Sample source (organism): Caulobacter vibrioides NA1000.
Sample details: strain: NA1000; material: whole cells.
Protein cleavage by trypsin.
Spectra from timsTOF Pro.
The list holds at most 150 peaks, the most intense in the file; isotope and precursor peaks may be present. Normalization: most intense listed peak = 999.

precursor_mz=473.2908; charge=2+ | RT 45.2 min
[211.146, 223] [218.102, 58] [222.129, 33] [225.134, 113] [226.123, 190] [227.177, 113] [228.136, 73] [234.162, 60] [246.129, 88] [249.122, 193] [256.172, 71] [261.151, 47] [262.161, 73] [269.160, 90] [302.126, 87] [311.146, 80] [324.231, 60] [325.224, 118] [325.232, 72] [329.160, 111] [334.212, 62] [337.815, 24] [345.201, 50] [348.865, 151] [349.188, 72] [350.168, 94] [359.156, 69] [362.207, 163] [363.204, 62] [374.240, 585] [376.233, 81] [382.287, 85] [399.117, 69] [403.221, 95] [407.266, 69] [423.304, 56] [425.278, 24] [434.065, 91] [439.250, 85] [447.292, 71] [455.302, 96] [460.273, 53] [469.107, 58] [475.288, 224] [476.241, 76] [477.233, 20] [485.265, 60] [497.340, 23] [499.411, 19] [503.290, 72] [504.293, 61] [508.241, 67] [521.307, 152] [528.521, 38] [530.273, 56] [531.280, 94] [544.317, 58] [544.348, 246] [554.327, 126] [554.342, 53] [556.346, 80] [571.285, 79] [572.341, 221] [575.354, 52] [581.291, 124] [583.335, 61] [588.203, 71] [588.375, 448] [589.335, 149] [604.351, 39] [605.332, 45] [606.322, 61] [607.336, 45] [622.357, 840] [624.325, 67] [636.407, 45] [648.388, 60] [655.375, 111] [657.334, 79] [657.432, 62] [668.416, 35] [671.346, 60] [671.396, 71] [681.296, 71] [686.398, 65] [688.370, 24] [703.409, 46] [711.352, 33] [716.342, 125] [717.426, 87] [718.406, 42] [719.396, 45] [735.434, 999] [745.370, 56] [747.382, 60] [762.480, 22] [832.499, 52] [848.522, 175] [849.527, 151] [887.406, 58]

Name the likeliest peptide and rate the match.
1. PIITFINK (confidence 99%)

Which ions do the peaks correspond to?
261.151 = y2 +NK | 374.240 = y3 +I | 521.307 = y4 +F | 622.357 = y5 +T | 735.434 = y6 +I | 848.522 = y7 +I | 211.146 = b2 +PI | 324.231 = b3 +I | 425.278 = b4 +T | 572.341 = b5 +F | 604.351 = y5-H2O | 605.332 = y5-NH3 | 717.426 = y6-H2O | 718.406 = y6-NH3 | 407.266 = b4-H2O | 554.327 = b5-H2O | 544.348 = a5 | 362.207 = internal ITF | 475.288 = internal IITF | 849.527 = y7 iso1